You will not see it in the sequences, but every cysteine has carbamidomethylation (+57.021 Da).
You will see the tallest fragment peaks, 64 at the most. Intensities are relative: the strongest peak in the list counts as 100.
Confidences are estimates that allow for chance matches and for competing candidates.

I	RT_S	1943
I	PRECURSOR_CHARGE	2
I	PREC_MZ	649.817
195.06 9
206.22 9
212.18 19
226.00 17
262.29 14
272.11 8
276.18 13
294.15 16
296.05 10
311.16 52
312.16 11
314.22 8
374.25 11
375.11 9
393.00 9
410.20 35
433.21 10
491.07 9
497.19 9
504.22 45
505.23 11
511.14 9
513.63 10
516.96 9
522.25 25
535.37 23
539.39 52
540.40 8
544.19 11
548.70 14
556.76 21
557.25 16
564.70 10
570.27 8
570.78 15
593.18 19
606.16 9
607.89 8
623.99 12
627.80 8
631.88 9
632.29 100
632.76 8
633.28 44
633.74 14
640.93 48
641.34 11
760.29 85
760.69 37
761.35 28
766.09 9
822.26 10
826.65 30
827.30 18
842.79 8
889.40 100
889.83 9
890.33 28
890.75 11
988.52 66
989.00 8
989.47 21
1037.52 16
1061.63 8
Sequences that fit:
1) NPVVEPNATDSR	99%
Molecular formula: C53H87N17O21
Cleavages seen: 5 of 11
Species: Prymnesium parvum
Stretches of unproven order: N1-P2, P6-D10, S11-R12
Assigned peaks: b2-NH3 = 195.06, b2 = 212.18, y2 = 262.29, b3-NH3 = 294.15, b3 = 311.16, b4 = 410.20, b5-NH3 = 522.25, b5 = 539.39, b5 iso1 = 540.40, precursor-H2O++ = 640.93, y7 = 760.29, y8 = 889.40, y9 = 988.52, b10 = 1037.52

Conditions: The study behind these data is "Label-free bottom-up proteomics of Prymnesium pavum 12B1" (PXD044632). The sample was prepared from Prymnesium parvum. The sample: strain: 12B1; material: lyophilized cell pellet; extract: tryptic peptides (urea/SDS lysate). The enzyme used for digestion was trypsin. The measurements used Orbitrap Fusion as the mass spectrometer and CID for fragmentation. The fragment scans are low resolution (about ±0.5 m/z).